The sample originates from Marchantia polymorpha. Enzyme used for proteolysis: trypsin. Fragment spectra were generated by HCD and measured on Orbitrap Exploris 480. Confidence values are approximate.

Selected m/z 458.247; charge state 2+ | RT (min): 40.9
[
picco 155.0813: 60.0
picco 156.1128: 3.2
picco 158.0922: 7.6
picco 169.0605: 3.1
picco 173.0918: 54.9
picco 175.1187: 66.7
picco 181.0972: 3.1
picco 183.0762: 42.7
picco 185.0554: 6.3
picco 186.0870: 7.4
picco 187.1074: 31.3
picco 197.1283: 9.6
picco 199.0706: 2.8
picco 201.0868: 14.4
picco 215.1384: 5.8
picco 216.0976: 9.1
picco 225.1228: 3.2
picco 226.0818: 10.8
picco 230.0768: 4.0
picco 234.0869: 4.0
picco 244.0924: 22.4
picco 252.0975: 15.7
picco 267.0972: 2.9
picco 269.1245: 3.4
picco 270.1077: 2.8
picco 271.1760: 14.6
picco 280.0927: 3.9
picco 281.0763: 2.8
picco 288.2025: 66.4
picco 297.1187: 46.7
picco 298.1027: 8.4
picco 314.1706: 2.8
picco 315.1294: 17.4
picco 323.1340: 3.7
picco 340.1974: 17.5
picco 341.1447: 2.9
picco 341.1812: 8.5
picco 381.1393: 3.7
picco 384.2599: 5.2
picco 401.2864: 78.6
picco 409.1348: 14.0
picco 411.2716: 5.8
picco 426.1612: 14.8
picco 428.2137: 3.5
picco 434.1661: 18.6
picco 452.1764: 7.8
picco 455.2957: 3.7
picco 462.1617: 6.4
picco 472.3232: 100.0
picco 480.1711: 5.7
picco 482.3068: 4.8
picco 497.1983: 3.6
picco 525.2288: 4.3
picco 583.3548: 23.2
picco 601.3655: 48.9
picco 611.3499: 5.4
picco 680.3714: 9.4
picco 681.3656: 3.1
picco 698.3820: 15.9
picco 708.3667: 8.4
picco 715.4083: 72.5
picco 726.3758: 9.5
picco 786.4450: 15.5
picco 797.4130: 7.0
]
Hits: {"EANEALLR": "70%", "EANEALIR": "30%"}
Assigned peaks for the leading candidate: y1-NH3 at 158.09; a2 at 173.09; y1 at 175.12; b2-H2O at 183.08; AN internal at 186.09; b2 at 201.09; NE-CO internal at 216.10; NE-H2O internal at 226.08; NE internal at 244.09; y2-NH3 at 271.18; y2 at 288.20; b3-H2O at 297.12; b3-NH3 at 298.10; EAL internal at 314.17; b3 at 315.13; y3-NH3 at 384.26; y3 at 401.29; b4-H2O at 426.16; NEAL internal at 428.21; y4-NH3 at 455.30; y4 at 472.32; b5-H2O at 497.20; y5-H2O at 583.35; y5 at 601.37; y6-NH3 at 698.38; y6 at 715.41; y7 at 786.45